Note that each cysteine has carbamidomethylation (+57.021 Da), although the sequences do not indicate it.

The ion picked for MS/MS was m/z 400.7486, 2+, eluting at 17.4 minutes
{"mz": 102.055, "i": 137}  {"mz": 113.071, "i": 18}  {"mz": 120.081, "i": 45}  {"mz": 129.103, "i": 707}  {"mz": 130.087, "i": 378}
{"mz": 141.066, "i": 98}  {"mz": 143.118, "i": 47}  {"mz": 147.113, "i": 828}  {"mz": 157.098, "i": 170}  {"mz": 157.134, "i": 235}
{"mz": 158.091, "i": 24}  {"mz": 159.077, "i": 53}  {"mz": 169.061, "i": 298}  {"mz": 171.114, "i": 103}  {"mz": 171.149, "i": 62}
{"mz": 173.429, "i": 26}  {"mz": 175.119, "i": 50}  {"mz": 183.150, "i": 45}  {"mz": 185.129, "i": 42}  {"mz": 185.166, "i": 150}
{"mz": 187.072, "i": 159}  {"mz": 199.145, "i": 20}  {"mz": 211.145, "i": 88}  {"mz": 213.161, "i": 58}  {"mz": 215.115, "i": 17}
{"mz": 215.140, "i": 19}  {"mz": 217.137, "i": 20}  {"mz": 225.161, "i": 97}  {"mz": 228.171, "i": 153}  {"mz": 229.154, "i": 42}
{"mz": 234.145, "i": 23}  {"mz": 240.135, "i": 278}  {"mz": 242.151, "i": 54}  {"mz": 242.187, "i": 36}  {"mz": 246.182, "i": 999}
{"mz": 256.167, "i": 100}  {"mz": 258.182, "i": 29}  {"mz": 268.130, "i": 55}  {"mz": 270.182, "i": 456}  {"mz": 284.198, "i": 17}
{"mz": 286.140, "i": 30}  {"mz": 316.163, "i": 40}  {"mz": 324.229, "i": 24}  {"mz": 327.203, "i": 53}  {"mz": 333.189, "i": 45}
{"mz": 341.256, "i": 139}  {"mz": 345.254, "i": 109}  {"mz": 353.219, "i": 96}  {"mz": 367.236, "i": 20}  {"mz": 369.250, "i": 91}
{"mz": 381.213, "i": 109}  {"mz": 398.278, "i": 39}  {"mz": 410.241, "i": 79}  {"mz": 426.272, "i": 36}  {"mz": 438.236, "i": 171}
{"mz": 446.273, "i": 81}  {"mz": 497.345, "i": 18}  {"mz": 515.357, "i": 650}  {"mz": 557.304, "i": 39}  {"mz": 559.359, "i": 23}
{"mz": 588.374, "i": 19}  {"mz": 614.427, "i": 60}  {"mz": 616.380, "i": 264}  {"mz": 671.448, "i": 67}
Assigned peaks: 246.182 (y2+) | 147.113 (y1+) | 129.103 (y1-H2O+) | 515.357 (y5+) | 270.182 (int(GVL)) | 130.087 (y1-NH3+) | 169.061 (b2-H2O+) | 438.236 (b5-H2O+) | 157.098 (int(GV)) | 187.072 (b2+) | 228.171 (y2-H2O+) | 185.166 (int(VL-CO)) | 102.055 (a1+) | 381.213 (b4-H2O+) | 345.254 (y3+) | 171.114 (int(LG)) | 256.167 (int(GVV)) | 369.250 (int(VLGV)) | 671.448 (y7+) | 171.149 (int(VV-CO)) | 614.427 (y6+) | 213.161 (int(VL)) | 268.130 (b3-H2O+) | 327.203 (int(GVLG)) | 159.077 (a2+) | 143.118 (int(LG-CO)) | 229.154 (y2-NH3+) | 286.140 (b3+) | 258.182 (y5++) | 199.145 (int(VV))
Top hit: EGVLGVVK (prob. 99%)
Precursor error: +2.9 ppm; Explained intensity: 74%; Observed mass: 799.483 Da; Order taken from the database: L4-G5

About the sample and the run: Sample: Arabidopsis thaliana. RNA polymerase V was affinity purified from an Arabidopsis thaliana T87 cell line stably expressing FLAG-tagged NRPE1 and analysed by LC-MS/MS to confirm its subunit composition, supporting a cryo-EM structure of the Pol V elongation complex bound to KTF1. A single run was acquired. Experimental condition: strain: T87 cell line; material: cultured cells; genotype: stably expressing 3xFLAG-10xHis-NRPE1 and GFP; extract: anti-FLAG affinity purified Pol V complex; medium: JPL3 medium. The proteins had been digested by trypsin. Peptides were fragmented with HCD and the spectra were recorded on Q Exactive.